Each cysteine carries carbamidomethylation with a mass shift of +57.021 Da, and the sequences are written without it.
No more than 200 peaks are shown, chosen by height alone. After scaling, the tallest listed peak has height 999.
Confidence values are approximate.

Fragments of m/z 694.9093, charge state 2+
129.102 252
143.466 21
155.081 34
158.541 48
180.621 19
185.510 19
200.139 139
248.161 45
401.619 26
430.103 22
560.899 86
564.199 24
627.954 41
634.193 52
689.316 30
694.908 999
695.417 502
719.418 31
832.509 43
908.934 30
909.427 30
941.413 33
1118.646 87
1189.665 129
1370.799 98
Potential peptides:
* AKASAQLETIKTK (90%)
PTMs: none | Chemical formula: C60H109N17O20 | Mass error: +0.4 ppm | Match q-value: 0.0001 | Protein match: Phosphoenolpyruvate-protein phosphotransferase (ptsI, P08839) | Location: 48-60 | Neutral mass: 1387.804 Da
Matched peaks: y1-H2O at 129.102; b2 at 200.139; y2 at 248.161; parent^2 at 694.908; y6 at 719.418; y7 at 832.509; y10 at 1118.646; y11 at 1189.665

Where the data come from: Sample species: Escherichia coli. Sample conditions: strain: chi1488 (minicell-producing); material: minicells (cell poles); extract: anti-GFP pull-down of MS2-GFP-bound RNA, on-bead tryptic digest. The proteins had been digested by trypsin. Spectra were acquired on Q Exactive Plus. Fragment peaks have been charge-reduced to 1+ wherever their charge could be determined.